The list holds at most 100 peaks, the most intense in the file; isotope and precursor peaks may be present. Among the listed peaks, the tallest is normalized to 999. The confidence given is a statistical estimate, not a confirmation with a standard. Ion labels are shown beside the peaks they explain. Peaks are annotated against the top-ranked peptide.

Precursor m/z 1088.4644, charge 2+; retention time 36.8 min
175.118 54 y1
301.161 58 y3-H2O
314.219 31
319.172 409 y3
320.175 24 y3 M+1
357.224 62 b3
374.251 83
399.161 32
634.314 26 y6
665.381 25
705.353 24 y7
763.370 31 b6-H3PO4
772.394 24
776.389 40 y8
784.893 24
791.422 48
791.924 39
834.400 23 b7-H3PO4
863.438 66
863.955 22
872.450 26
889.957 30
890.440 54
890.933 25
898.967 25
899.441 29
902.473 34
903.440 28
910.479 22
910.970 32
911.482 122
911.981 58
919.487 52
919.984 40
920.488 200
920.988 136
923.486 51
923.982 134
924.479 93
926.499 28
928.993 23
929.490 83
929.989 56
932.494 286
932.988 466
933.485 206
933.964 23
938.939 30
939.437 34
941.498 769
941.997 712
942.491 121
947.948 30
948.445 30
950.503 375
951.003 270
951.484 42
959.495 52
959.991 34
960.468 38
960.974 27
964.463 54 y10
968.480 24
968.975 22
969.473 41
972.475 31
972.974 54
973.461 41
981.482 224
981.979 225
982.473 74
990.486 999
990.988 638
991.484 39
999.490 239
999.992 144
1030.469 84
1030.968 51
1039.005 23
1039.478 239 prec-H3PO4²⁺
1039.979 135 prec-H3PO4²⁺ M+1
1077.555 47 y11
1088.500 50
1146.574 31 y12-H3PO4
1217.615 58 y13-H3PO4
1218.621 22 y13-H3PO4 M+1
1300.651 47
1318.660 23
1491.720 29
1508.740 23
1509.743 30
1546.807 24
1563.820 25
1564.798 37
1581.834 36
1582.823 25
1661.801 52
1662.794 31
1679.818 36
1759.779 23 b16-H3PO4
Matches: {"LSRS[Phospho]RT[Phospho]AS[Phospho]LTSAASIDGSR": "likely, 65%", "LS[Phospho]RSRT[Phospho]AS[Phospho]LTSAASIDGSR": "long shot, 15%", "LS[Phospho]RS[Phospho]RTAS[Phospho]LTSAASIDGSR": "long shot, 10%"}
The doubt is over which residue is modified.
From protein: Protein NDRG2 (Ndrg2, Q9QYG0)
Location: 325-343

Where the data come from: The specimen is from Mus musculus. The sample: strain: C57; material: sensorimotor cortex homogenate; treatment: alpha-synuclein preformed fibrils; time: 3 months post-injection; extract: phosphopeptide enrichment (PolyMAC). Digestion enzyme: trypsin. Acquired on Orbitrap Fusion Lumos with HCD.